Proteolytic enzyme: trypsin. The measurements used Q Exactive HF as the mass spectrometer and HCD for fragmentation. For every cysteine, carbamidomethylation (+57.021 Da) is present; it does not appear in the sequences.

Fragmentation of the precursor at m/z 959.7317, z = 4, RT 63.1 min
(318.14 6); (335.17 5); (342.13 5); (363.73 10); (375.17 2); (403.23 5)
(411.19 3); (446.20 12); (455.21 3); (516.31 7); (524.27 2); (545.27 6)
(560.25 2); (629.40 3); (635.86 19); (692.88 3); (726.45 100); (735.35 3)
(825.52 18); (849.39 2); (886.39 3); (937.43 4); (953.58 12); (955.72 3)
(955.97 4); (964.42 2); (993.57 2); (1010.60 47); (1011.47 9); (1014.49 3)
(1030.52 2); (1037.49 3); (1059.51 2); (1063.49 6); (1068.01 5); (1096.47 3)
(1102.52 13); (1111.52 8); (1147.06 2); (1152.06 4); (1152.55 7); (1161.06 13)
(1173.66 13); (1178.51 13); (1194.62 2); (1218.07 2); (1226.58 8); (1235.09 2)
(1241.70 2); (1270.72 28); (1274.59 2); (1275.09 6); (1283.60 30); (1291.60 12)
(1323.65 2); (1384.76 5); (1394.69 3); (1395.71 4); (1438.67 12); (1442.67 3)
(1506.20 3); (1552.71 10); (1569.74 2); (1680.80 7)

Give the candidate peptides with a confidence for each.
{"GMDFEIRDVDLFNKPEDISVMNPYGQVPILVER": "confident"}

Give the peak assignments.
int(PYG) (318.14); int(PED) (342.13); y6++ (363.73); int(NPY) (375.17); y3 (403.23); int(PYGQ) (446.20); int(PEDI) (455.21); y4 (516.31); int(PYGQV) (545.27); y5 (629.40); y11++ (635.86); y12++ (692.88); y6 (726.45); y7 (825.52); b7 (849.39); y8 (953.58); b8 (964.42); y9-NH3 (993.57); y9 (1010.60); b17++ (1011.47); b27+++ (1037.49); b9 (1063.49); b18++ (1068.01); b19-H2O++ (1102.52); b19++ (1111.52); b20-H2O++ (1152.06); b20-NH3++ (1152.55); b20++ (1161.06); y10 (1173.66); b10 (1178.51); b21-NH3++ (1218.07); b21++ (1226.58); y11 (1270.72); b22-NH3++ (1275.09); b22++ (1283.60); b11 (1291.60); y12 (1384.76); b12 (1438.67); b26++ (1506.20); b13 (1552.71); b14 (1680.80)